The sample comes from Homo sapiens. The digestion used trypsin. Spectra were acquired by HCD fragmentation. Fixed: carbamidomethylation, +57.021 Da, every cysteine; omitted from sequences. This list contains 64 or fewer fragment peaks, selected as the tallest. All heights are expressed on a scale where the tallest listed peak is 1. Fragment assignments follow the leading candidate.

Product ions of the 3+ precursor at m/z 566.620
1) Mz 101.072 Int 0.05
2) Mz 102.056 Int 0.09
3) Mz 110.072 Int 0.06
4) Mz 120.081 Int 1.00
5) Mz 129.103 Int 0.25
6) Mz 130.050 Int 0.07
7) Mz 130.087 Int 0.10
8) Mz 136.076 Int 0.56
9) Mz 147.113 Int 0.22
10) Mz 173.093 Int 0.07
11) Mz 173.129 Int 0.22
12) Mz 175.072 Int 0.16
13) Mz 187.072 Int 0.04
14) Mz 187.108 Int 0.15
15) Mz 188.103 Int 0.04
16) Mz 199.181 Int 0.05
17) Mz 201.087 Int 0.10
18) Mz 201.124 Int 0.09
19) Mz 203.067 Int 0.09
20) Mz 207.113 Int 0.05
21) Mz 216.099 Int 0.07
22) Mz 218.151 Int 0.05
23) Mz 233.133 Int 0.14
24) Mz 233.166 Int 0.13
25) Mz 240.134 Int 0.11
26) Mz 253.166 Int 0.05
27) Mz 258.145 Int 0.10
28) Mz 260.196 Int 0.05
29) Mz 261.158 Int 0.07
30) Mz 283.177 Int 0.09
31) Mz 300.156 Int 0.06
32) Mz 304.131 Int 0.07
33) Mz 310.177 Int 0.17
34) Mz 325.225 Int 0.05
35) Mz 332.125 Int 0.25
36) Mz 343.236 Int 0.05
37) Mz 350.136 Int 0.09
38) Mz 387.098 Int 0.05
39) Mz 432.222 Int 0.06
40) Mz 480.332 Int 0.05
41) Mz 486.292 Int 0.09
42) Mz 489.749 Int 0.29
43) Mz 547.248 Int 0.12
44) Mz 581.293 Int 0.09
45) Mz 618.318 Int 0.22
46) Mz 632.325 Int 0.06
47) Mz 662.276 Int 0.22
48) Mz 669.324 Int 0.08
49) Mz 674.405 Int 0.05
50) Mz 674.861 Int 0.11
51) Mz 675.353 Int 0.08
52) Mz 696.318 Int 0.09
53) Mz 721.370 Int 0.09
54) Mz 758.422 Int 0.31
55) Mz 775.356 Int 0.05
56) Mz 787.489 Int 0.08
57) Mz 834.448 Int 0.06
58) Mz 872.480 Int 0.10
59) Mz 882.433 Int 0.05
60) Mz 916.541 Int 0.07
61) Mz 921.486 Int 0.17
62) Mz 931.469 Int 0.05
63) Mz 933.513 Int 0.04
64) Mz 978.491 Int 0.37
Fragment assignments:
y1 +K: 147.11
y2 +Y: 310.18
y5 +AAE: 581.29
y6 +N(+0.98): 696.32
y9 +PGK: 978.49
y9^2: 489.75
y12^2 +GSI: 618.32
y13^2 +L: 674.86
b2 +DS: 203.07
b3 +F: 350.14
y1-H2O: 129.10
y1-NH3: 130.09
y8-H2O^2: 432.22
b3-H2O: 332.13
a2: 175.07
int(AE-CO): 173.09
int(SI-CO): 173.13
int(N(+0.98)A): 187.07
int(AE): 201.09
int(SI): 201.12
int(FL-CO): 233.17
int(LGS-H2O): 240.13
int(LGS): 258.15
int(FL): 261.16
int(PGK): 283.18
Imm-E: 102.06
Imm-F: 120.08
Imm-Y: 136.08
Leading candidate: DSFLGSIPGKN(+0.98)AAEYK
Probability: 99%
Formula: C76H116N18O26
Share of listed intensity explained: 64%
From protein: Isoleucine--tRNA ligase, mitochondrial (IARS2, Q9NSE4)
Protein's organism: Homo sapiens
Observed mass: 1696.838 Da
Order taken from the database: D1-S2, G5-I7, P8-K10, A12-E14